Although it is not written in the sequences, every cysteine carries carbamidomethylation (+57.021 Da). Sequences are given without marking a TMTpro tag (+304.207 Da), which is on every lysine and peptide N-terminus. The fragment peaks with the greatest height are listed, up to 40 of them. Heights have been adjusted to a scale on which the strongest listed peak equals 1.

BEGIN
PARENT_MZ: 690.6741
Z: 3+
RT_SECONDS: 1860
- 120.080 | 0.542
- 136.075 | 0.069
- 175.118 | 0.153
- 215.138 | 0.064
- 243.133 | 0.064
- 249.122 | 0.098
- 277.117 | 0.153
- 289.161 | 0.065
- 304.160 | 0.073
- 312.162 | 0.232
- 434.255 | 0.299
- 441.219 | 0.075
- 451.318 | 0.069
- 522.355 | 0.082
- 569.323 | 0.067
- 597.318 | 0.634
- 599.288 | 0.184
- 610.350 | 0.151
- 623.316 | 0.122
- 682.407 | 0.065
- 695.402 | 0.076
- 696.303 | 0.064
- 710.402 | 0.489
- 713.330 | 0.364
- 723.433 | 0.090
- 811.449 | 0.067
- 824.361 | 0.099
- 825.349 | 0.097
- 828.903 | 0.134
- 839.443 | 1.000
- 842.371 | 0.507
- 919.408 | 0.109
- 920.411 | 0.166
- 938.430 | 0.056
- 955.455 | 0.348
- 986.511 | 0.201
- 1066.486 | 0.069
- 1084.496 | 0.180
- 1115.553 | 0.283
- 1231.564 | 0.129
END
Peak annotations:
| m/z | ion |
|---|---|
| 175.118 | y1+ +R |
| 304.160 | y2+ +E |
| 441.219 | y3+ +H |
| 599.288 | y5+ +GT |
| 713.330 | y6+ +N |
| 842.371 | y7+ +E |
| 955.455 | y8+ +I |
| 1084.496 | y9+ +E |
| 1231.564 | y10+ +F |
| 434.255 | b1+ +E |
| 597.318 | b2+ +Y |
| 710.402 | b3+ +L |
| 839.443 | b4+ +E |
| 986.511 | b5+ +F |
| 1115.553 | b6+ +E |
| 696.303 | y6-NH3+ |
| 824.361 | y7-H2O+ |
| 825.349 | y7-NH3+ |
| 938.430 | y8-NH3+ |
| 1066.486 | y9-H2O+ |
| 569.323 | a2+ |
| 682.407 | a3+ |
| 811.449 | a4+ |
| 215.138 | internal LE-CO |
| 243.133 | internal LE |
| 249.122 | internal EF-CO |
| 277.117 | internal EF |
| 120.080 | immonium F |
| 136.075 | immonium Y |
Call: EYLEFEIENGTHER
Est. probability: 0.99
PTMs: only the fixed ones
Chemical formula: C85[13C]7H137N21[15N]2O31
Backbone bonds with an ion: 12 of 13
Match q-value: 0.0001
Protein's organism: Homo sapiens
Observed mass: 2069.000 Da

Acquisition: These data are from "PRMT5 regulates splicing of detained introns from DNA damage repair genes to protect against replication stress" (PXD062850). Material from Homo sapiens was analysed. Recorded for this sample: material: Merkel cell carcinoma cells. The enzyme used for digestion was trypsin. Instrument = Orbitrap Eclipse; fragmentation = HCD.